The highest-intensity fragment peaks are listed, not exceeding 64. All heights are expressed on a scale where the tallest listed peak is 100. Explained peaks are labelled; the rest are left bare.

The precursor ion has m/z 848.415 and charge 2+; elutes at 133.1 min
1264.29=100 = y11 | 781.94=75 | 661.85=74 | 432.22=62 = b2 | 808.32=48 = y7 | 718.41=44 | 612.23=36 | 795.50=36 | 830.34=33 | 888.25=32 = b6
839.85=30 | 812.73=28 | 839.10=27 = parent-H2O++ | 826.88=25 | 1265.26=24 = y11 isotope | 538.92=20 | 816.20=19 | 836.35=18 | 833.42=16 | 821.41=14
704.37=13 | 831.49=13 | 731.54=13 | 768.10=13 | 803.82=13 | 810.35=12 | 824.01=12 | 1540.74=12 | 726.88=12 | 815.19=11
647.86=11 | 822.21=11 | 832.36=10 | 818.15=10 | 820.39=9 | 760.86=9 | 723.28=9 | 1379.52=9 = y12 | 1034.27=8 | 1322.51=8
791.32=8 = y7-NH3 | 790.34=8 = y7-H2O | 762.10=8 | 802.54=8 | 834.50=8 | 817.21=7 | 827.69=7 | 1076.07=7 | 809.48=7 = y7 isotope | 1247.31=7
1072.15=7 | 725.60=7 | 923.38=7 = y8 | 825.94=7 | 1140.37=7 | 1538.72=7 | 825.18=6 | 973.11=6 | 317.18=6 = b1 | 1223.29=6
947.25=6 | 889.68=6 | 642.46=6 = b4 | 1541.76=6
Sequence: [+229.1629]-SDPLMDTLSSMNR (highly likely)
Modifications: a TMT 6/10/11-plex tag on the N-terminus | Chemical formula: C66[13C]4H119N18[15N]O25S2 | Intensity explained: 30% | Cleavages seen: 5 of 12 | Organism: Homo sapiens | Observed mass: 1694.815 Da

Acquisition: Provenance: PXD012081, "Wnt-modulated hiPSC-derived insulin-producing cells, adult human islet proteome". The sample analysed here came from Homo sapiens. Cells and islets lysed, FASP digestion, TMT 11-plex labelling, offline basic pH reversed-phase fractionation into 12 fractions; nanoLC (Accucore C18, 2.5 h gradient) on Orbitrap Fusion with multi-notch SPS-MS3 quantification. Experimental condition: run type: fraction series; material: hiPSC-derived pancreatic endocrine cells and adult pancreatic islets (mixed in TMT pool); extract: basic pH reversed-phase peptide fraction. Digest: trypsin. Instrument used: Orbitrap Fusion. Fragmentation used: CID. Fragments were measured at unit resolution, so match them within 0.5 m/z.